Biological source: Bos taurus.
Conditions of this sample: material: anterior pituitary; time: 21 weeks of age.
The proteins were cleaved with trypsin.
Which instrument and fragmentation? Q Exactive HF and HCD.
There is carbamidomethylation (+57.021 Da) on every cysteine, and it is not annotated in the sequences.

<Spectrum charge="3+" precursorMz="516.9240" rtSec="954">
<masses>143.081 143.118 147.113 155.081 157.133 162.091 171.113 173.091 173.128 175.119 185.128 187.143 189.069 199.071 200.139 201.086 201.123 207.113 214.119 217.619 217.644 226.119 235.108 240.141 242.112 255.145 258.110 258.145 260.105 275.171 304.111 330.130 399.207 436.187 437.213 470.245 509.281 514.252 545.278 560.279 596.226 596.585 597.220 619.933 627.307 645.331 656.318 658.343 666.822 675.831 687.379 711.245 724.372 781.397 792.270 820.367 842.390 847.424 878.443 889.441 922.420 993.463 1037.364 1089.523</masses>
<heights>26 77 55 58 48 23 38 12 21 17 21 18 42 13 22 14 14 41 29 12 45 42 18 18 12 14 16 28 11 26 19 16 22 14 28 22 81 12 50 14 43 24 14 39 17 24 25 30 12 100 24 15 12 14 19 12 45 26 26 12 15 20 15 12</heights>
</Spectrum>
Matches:
- FSPGAPGGPGSQPHQK, probability 99%
PTMs: none; Intensity explained: 26%; Backbone bonds with an ion: 8 of 15; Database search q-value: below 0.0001; Organism: Bos taurus
Assigned peaks:
147.113  y1
275.171  y2
509.281  y4
255.145  y4²⁺
724.372  y6
781.397  y7
878.443  y8
545.278  y11²⁺
235.108  b2
258.145  y2-NH3
207.113  a2
226.119  internal PGA
242.112  internal SPG
437.213  internal PGAPGG